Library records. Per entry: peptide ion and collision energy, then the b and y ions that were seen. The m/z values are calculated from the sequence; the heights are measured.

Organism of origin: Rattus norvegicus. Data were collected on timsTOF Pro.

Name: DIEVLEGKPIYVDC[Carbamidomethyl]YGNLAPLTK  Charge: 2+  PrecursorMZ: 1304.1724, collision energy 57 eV
• 358.161   0.65 [b3+]
• 457.229   0.75 [b4+]
• 458.297   1.00 [y4+]
• 699.356   0.74 [b6+]
• 756.461   0.51 [y7+]
• 884.472   0.56 [b8+]
• 976.546   0.26 [y9+]
• 981.525   0.52 [b9+]
• 1136.577   0.23 [y10+]

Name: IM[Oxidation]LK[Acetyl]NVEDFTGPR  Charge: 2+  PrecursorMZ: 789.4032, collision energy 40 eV
• 261.127   0.80 [b2+]
• 272.172   0.94 [y2+]
• 329.193   0.93 [y3+]
• 374.211   0.85 [b3+]
• 430.241   0.69 [y4+]
• 544.316   0.68 [b4+]
• 577.309   0.68 [y5+]
• 658.359   0.46 [b5+]
• 692.336   0.51 [y6+]
• 757.428   0.76 [b6+]
• 821.379   0.81 [y7+]
• 920.447   0.38 [y8+]
• 1034.490   1.00 [y9+]
• 1204.596   0.45 [y10+]
• 1317.680   0.83 [y11+]

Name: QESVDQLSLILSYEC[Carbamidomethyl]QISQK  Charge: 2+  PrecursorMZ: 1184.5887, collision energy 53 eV
• 275.171   0.75 [y2+]
• 362.203   0.44 [y3+]
• 444.209   1.00 [b4+]
• 800.378   0.48 [b7+]
• 887.411   0.59 [b8+]
• 1000.495   0.39 [b9+]
• 1055.483   0.55 [y8+]
• 1142.515   0.66 [y9+]
• 1255.599   0.47 [y10+]
• 1313.695   0.53 [b12+]
• 1368.683   0.51 [y11+]

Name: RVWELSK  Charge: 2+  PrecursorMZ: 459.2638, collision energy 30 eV
• 234.145   0.36 [y2+]
• 256.177   0.17 [b2+]
• 347.229   0.22 [y3+]
• 442.256   0.21 [b3+]
• 476.271   0.10 [y4+]
• 571.299   1.00 [b4+]
• 662.351   0.11 [y5+]
• 684.383   0.58 [b5+]
• 761.419   0.16 [y6+]
• 771.415   0.56 [b6+]